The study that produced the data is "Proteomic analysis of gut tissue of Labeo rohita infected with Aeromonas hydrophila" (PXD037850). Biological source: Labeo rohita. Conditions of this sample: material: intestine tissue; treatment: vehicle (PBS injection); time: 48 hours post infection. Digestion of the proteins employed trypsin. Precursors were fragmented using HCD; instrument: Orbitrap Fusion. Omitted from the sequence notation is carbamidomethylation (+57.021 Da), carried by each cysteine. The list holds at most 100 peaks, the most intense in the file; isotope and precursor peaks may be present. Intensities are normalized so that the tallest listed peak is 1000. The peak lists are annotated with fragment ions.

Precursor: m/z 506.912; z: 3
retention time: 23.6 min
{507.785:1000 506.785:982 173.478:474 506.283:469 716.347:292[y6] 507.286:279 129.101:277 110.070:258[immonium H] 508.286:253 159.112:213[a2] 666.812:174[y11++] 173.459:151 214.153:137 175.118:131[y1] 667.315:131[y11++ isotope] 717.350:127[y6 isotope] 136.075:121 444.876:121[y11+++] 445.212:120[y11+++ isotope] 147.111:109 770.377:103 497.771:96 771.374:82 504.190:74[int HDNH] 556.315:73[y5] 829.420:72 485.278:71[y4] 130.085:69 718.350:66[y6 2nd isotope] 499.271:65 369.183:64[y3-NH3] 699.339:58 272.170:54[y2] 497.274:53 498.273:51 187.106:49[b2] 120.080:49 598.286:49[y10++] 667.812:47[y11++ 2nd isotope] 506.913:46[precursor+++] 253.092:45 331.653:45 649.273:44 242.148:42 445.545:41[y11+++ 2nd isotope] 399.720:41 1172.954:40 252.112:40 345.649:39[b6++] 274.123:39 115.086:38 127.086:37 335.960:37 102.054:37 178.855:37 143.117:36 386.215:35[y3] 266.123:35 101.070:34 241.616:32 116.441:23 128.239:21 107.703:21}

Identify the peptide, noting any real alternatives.
SVHDNHLCAVNPR
Estimated confidence: very strong, 99%